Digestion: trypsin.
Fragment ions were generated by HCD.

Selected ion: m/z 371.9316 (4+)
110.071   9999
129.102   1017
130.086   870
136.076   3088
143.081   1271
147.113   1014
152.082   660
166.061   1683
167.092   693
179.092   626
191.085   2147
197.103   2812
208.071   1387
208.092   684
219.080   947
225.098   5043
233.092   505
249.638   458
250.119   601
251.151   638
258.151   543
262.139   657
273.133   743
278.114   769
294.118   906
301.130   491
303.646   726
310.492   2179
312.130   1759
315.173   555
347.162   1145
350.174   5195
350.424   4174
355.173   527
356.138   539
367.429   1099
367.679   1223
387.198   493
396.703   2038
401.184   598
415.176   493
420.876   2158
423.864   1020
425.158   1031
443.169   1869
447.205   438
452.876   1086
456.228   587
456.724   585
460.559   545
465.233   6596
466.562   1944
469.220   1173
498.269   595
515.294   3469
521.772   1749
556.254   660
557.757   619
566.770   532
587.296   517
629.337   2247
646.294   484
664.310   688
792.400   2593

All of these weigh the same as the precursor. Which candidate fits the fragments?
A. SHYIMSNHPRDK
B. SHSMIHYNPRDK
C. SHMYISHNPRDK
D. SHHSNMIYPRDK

(B)
b and y ions matched to peaks: 7 for A, 19 for B, 10 for C and 7 for D.

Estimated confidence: 0.99
What each peak is: [(110.07, "imm(H)"), (465.23, "y7++"), (350.17, "y11++++"), (225.10, "b2+"), (350.42, "y11++++ 13C"), (515.29, "y4+"), (136.08, "imm(Y)"), (197.10, "a2+"), (792.40, "y6+"), (629.34, "y5+"), (310.49, "y7+++"), (420.88, "y10+++"), (191.09, "int(SM-CO)"), (396.70, "y6++"), (466.56, "y11+++"), (443.17, "b4+"), (312.13, "b3+"), (521.77, "y8++"), (367.68, "precursor-NH3++++"), (469.22, "int(HSMI)"), (347.16, "b6++"), (367.43, "precursor-H2O++++"), (425.16, "b4-H2O+"), (129.10, "y1-H2O+"), (147.11, "y1+"), (219.08, "int(SM)"), (294.12, "b3-H2O+"), (130.09, "y1-NH3+"), (278.11, "int(YN)"), (273.13, "int(HY-CO)"), (556.25, "b5+"), (262.14, "y2+"), (251.15, "int(IH)"), (250.12, "int(YN-CO)"), (498.27, "y4-NH3+"), (456.23, "y7-H2O++"), (456.72, "y7-NH3++"), (315.17, "y5++"), (258.15, "y4++"), (356.14, "int(HSM)"), (587.30, "y9++"), (415.18, "a4+"), (301.13, "int(HY)"), (249.64, "y4-NH3++")]